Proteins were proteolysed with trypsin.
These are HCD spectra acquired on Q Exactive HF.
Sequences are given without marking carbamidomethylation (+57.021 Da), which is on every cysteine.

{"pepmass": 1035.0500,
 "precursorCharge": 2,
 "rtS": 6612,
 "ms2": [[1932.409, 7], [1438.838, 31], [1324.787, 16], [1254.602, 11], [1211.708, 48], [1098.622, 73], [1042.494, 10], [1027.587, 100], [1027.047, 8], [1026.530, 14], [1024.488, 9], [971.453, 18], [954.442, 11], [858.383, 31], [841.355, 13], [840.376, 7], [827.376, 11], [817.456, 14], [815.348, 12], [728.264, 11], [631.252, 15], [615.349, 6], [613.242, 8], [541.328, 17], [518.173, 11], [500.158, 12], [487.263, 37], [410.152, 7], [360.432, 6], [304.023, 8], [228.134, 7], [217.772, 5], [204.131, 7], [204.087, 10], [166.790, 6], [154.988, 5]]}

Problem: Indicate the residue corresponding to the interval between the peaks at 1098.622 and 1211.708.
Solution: The gap equals 113.086 and corresponds to leucine or isoleucine (L/I), which has a residue mass of 113.084.

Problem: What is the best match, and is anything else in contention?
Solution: N(+0.98)GETDLNLLAPITTKPWGK (confidence 0.98)

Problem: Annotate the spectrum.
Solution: 204.131 -> y2 | 228.134 -> internal LN | 487.263 -> y4 | 500.158 -> b5-H2O | 518.173 -> b5 | 541.328 -> internal PITTK | 613.242 -> b6-H2O | 615.349 -> y5 | 631.252 -> b6 | 728.264 -> b7-NH3 | 817.456 -> y7 | 840.376 -> b8-H2O | 841.355 -> b8-NH3 | 858.383 -> b8 | 954.442 -> b9-NH3 | 971.453 -> b9 | 1024.488 -> b10-H2O | 1026.530 -> precursor-NH3++ | 1027.587 -> y9 | 1042.494 -> b10 | 1098.622 -> y10 | 1211.708 -> y11 | 1324.787 -> y12 | 1438.838 -> y13

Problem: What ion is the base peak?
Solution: m/z 1027.587 is identified as y9, representing the last 9 residues (PITTKPWGK), charge 1+.

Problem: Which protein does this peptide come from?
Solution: Adenylyl-sulfate reductase subunit beta (aprB, A0A9E4N5I5, Candidatus Thiodiazotropha), residues 91 to 109.

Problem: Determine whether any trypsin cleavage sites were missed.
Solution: Count: 0.

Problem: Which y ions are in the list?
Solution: y2, y4, y5, y7, y9, y10, y11, y12 and y13.